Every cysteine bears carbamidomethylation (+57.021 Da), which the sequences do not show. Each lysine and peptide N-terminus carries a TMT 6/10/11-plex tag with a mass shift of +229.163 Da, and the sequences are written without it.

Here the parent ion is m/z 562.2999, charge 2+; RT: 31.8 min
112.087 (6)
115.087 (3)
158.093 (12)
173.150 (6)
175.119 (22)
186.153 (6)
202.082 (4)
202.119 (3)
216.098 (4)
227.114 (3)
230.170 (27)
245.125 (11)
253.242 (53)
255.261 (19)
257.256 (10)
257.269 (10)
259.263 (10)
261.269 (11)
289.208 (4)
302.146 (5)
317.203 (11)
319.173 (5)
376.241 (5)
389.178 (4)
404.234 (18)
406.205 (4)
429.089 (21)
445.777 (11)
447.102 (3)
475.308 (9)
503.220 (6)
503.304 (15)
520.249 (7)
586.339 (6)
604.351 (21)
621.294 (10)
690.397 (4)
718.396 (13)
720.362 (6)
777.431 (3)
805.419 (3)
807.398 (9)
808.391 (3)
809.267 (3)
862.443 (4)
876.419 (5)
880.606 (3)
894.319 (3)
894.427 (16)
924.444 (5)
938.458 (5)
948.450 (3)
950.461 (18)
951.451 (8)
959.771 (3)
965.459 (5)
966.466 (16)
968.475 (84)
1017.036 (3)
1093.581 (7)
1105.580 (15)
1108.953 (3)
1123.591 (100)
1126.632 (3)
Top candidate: SSVTNSGSR
Conf.: confident, 99%
Molecular formula: C41[13C]4H79N14[15N]O18; Calculated monoisotopic mass: 1122.5832 Da; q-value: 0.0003; Measured neutral mass: 1122.585 Da
Marked peaks: R-17 immonium at 112.087; y(1)-17 at 158.093; y(1) at 175.119; whole tag at 230.170; y(2)-17 at 245.125; a(1) at 289.208; y(3)-17 at 302.146; b(1) at 317.203; y(3) at 319.173; a(2) at 376.241; y(4)-17 at 389.178; b(2) at 404.234; y(4) at 406.205; a(3) at 475.308; y(5)-17 at 503.220; b(3) at 503.304; y(5) at 520.249; b(4)-18 at 586.339; b(4) at 604.351; y(6) at 621.294; a(5) at 690.397; b(5) at 718.396; y(7) at 720.362; a(6) at 777.431; b(6) at 805.419; y(8) at 807.398; b(7) at 862.443; precursor at 1123.591

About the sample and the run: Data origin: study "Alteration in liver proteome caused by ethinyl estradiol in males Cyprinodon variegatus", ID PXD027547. The sample material stems from Cyprinodon variegatus. Sample details: run type: fraction series; material: liver; sex: male; TMT mix: 5 ethinyl estradiol 100 ng/L pools and 5 solvent control (DMSO) pools; time: 7 days exposure. Cleaved with trypsin. Data were collected on LTQ Orbitrap Elite.